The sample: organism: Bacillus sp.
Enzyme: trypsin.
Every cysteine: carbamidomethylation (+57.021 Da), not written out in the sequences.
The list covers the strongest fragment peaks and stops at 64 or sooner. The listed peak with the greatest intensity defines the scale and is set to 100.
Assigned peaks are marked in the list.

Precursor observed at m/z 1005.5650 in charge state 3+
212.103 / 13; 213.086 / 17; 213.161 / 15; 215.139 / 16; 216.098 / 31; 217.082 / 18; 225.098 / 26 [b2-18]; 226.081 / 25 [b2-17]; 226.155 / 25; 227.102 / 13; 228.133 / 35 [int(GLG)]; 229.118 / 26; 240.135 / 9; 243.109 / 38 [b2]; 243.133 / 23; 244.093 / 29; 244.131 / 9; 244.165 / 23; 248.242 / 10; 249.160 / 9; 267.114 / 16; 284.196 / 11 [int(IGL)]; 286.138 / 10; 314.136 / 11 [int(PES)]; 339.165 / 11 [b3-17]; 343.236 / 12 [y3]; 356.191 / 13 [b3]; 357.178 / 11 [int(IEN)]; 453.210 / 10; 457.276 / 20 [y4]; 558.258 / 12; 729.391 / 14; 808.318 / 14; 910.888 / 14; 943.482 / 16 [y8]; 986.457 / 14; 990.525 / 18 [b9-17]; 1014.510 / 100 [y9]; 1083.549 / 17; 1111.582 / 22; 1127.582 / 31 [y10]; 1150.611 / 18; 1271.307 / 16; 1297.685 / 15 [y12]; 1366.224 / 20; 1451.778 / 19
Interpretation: QNLPESPKIGLILGSGLGILADEIENPVK, probability 90%
Modifications: none; Precursor mass error: +1.1 ppm; Share of listed intensity explained: 44%; Cleavages seen: 8 of 28; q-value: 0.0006; Measured neutral mass: 3013.673 Da